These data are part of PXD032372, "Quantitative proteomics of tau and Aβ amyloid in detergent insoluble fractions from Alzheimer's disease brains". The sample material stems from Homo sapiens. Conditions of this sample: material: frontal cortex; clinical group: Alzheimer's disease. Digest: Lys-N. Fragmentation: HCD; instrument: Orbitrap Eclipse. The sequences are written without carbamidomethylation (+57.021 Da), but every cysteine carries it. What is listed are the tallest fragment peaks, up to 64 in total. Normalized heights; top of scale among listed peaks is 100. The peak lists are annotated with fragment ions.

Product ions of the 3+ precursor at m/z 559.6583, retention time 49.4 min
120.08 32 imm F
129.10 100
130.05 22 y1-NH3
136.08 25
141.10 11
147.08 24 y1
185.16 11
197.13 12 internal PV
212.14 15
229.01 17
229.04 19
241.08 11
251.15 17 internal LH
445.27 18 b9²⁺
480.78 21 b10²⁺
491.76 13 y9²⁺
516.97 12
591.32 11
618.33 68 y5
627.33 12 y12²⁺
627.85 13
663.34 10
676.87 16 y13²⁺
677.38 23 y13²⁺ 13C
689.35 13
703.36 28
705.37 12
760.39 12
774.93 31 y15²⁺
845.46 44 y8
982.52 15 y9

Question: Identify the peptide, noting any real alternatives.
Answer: KPVVSALHGAVPARFQ, 0.99

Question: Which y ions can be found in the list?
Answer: y1, y5, y8, y9, y12, y13 and y15.